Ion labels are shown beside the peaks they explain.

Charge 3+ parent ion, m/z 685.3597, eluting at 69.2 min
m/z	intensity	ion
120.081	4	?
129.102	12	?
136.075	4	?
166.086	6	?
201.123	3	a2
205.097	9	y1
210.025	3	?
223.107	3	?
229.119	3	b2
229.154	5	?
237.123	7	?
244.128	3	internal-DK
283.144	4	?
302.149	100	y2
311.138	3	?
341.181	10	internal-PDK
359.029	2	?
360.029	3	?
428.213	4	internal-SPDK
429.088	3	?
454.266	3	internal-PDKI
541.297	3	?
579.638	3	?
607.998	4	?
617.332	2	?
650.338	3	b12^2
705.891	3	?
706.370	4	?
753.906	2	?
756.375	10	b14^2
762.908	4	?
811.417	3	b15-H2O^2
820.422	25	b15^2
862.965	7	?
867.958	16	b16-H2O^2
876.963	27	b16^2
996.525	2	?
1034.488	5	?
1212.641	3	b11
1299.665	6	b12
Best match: LDDTAKGRQNISPDKIPW
Probability: 0.90
Chemical formula: C90H144N26O29
Calculated monoisotopic mass: 2053.0593 Da
Share of listed intensity explained: 70%
Protein's organism: Homo sapiens
Precursor neutral mass: 2053.057 Da
Order not shown by the fragments: L1-D2, D3-I11, P13-D14

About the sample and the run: The sample analysed here came from Homo sapiens. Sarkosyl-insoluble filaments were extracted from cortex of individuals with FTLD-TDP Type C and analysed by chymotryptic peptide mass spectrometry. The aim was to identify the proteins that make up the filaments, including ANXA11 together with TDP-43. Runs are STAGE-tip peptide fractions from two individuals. The sample: material: prefrontal cortex, sarkosyl-insoluble filament extract; clinical group: FTLD-TDP type C; extract: sarkosyl-insoluble, chymotrypsin digest; fraction: 4. The digesting enzyme was chymotrypsin. Instrument used: Q Exactive Plus. Fragmentation used: HCD.